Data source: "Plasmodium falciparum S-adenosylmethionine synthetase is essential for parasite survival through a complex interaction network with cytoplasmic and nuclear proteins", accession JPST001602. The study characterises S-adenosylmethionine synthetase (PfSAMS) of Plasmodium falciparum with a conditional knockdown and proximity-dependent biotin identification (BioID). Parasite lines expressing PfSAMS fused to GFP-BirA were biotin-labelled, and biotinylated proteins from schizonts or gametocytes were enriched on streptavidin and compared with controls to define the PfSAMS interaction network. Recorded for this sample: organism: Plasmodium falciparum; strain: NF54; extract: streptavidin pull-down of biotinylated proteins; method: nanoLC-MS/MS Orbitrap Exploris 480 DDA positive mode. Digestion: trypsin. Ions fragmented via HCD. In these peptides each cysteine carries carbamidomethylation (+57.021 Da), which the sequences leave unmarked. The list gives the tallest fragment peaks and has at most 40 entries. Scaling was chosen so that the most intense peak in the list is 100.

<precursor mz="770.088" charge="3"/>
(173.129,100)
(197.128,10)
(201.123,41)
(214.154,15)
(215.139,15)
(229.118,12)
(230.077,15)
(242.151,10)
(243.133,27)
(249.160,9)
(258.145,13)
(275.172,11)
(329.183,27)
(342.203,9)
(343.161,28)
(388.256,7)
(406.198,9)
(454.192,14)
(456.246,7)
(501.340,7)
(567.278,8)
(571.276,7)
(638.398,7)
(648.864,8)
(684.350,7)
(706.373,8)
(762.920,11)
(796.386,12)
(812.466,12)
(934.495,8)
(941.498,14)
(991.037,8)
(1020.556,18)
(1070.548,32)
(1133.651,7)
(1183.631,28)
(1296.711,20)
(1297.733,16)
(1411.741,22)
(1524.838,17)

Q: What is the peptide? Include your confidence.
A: SLQINDILDLLEESSHLIQK
P(correct): 0.99

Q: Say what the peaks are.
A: a2 (173.129); b2 (201.123); y9 (1070.548); y10 (1183.631); int. IND (343.161); int. LE (243.133); b3 (329.183); y12 (1411.741); y11 (1296.711); y13 (1524.838); int. LE-CO (215.139); int. ND (230.077); int. LQ-CO (214.154); y8 (941.498); y2-NH3 (258.145); int. DI (229.118); y7 (812.466); y2 (275.172); y13++ (762.920); int. LQ (242.151); int. DIL (342.203); y12++ (706.373); y11++ (648.864); y3 (388.256); y4 (501.340); y5 (638.398); int. INDI (456.246)

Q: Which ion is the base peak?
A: m/z 173.129 is a2: the first 2 residues (SL), charge 1+, minus CO.